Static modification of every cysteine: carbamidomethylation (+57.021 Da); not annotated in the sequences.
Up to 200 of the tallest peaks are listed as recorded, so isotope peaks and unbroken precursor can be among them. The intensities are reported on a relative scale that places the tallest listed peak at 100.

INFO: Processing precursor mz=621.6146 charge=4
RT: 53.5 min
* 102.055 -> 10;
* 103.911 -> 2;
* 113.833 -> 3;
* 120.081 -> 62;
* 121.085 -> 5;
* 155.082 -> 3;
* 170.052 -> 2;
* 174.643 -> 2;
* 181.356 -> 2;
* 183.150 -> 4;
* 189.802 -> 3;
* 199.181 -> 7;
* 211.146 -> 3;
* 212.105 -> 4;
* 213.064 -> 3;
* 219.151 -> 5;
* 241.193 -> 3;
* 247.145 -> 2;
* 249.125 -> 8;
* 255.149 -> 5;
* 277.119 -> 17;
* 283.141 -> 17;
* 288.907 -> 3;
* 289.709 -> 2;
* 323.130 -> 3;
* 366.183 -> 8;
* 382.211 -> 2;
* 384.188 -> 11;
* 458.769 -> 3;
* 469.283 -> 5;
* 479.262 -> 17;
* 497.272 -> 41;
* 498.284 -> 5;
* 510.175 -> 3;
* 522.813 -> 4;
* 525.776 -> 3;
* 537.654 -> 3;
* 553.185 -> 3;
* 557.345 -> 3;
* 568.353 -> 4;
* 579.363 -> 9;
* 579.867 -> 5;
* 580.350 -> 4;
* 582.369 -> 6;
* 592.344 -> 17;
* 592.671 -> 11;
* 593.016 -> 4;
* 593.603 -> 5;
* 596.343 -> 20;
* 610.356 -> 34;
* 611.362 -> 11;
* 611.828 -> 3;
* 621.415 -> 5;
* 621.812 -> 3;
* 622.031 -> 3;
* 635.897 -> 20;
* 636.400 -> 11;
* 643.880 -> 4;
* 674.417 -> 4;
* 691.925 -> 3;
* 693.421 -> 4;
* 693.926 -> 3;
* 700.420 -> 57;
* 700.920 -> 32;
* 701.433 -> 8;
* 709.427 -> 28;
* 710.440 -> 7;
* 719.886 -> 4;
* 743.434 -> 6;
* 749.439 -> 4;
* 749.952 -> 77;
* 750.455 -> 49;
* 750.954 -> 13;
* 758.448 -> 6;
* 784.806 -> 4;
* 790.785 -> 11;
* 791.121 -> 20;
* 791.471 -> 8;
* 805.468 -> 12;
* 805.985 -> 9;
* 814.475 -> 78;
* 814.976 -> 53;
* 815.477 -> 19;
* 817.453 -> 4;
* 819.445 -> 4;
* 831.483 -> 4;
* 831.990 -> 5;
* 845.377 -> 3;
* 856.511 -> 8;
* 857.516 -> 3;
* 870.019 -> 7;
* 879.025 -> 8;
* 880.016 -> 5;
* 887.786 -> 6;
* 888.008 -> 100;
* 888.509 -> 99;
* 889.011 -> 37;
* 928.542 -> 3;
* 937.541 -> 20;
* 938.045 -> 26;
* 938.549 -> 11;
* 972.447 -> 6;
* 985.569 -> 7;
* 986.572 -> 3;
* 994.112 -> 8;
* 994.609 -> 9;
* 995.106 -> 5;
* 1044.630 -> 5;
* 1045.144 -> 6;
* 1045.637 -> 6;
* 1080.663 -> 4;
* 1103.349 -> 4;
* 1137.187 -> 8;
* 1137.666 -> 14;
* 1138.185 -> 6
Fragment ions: 458.769 y7^2+; 1044.630 y8 +K; 522.813 y8^2+; 579.363 y9^2+ +L; 635.897 y10^2+ +L; 700.420 y11^2+ +E; 749.952 y12^2+ +V; 814.475 y13^2+ +E; 888.008 y14^2+ +F; 592.344 y14^3+; 937.541 y15^2+ +V; 758.448 y20^3+; 790.785 y21^3+ +P; 211.146 b2 +IP; 497.272 b6; 610.356 b7 +L; 709.427 b8 +V; 805.468 y13-H2O^2+; 928.542 y15-H2O^2+; 985.569 y16-NH3^2+; 479.262 b6-H2O; 831.990 b16-H2O^2+; 183.150 a2; 155.082 PG internal; 212.105 PGG internal; 219.151 VF-CO internal; 247.145 VF internal; 249.125 FE-CO internal; 277.119 FE internal; 283.141 PGGA internal; 384.188 PGGAT internal; 102.055 immonium E; 120.081 immonium F; 121.085 immonium F M+1; 579.867 y9^2+ M+1; 611.362 b7 M+1; 636.400 y10^2+ M+1; 700.920 y11^2+ M+1; 750.455 y12^2+ M+1; 750.954 y12^2+ M+2; 791.121 y21^3+ M+1; 814.976 y13^2+ M+1; 815.477 y13^2+ M+2; 888.509 y14^2+ M+1; 889.011 y14^2+ M+2; 938.045 y15^2+ M+1; 938.549 y15^2+ M+2; 1045.637 y8 M+1
Rank 1: IPGGATLVFEVELLKIERRTEL (secure)
Modified residues: none
Formula: C113H191N29O33
Backbone bonds with an ion: 12 of 21
Taxon: Homo sapiens

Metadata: The sample analysed here came from Homo sapiens. Fragmentation method: HCD.